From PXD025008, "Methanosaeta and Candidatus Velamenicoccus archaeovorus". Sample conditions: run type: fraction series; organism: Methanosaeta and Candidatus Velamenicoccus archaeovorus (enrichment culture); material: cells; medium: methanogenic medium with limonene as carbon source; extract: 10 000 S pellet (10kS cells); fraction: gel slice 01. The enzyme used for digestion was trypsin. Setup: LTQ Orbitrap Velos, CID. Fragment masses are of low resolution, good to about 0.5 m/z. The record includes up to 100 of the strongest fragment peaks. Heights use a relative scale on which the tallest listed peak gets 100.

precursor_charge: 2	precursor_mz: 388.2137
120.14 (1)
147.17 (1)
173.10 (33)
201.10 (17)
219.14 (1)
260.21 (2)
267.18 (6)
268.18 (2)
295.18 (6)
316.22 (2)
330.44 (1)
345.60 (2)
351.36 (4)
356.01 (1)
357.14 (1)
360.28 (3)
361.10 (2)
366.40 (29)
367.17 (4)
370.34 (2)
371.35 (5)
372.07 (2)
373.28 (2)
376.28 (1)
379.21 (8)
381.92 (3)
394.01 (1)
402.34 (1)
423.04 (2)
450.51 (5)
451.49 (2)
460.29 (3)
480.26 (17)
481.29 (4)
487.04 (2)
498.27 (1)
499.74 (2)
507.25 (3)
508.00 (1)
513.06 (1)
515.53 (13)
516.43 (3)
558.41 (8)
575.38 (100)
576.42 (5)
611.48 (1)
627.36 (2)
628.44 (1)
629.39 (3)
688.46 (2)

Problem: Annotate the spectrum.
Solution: y4 (460.29); y5 (575.38); b2 (201.10); b3 (316.22); b6 (629.39); y5-NH3 (558.41); a2 (173.10); y5 13C (576.42)

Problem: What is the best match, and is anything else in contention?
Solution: SLDEALK, 0.95

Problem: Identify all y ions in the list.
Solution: y4 and y5.

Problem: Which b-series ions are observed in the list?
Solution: b2, b3 and b6.

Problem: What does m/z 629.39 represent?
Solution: The signal at m/z 629.39 corresponds to b6, namely the first 6 residues (SLDEAL), charge 1+.

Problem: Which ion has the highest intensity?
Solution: Identity of m/z 575.38: y5 - the last 5 residues (DEALK), charge 1+.